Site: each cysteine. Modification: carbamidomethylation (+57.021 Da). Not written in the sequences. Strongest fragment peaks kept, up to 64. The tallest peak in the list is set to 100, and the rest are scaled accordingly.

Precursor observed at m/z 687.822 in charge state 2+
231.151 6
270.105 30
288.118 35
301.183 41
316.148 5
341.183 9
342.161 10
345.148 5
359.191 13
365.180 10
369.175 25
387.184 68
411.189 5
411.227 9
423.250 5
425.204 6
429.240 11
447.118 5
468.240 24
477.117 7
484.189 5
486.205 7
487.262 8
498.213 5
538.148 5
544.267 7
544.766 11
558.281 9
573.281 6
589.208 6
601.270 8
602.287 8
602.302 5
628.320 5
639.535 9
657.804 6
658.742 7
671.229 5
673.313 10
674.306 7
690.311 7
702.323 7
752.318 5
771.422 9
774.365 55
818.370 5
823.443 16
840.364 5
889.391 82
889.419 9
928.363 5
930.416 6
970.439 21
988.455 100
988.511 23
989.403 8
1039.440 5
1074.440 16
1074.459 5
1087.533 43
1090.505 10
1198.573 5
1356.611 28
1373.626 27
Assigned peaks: 301.18 -> y3 +PGK | 429.24 -> y4 +Q | 558.28 -> y5 +E | 673.31 -> y6 +D | 774.37 -> y7 +T | 889.39 -> y8 +D | 988.46 -> y9 +V | 1087.53 -> y10 +V | 544.27 -> y10(2+) | 288.12 -> b3 +GTE | 387.18 -> b4 +V | 702.32 -> b7 +VDT | 1074.46 -> b10 +DEQ | 970.44 -> y9-18 | 1198.57 -> y11-18 | 270.11 -> b3-18 | 369.18 -> b4-18 | 468.24 -> b5-18 | 359.19 -> a4 | 316.15 -> int VDT
ID: GTEVVDTDEQPGK
ID confidence: confident
Lower-ranked matches: none
Modifications: none
Chemical formula: C56H91N15O25
Share of listed intensity explained: 61%
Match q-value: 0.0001
Protein match: Acetyl-CoA acetyltransferase (CCNA_00938, A0A0H3C4Z7)
Position in protein: 213-225
Taxon: Caulobacter vibrioides
Neutral mass: 1373.629 Da
Order not shown by the fragments: G1-E3, P11-K13

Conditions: The origin of the sample is Caulobacter vibrioides NA1000. Protease for the digest: trypsin. The peptides were measured on timsTOF Pro.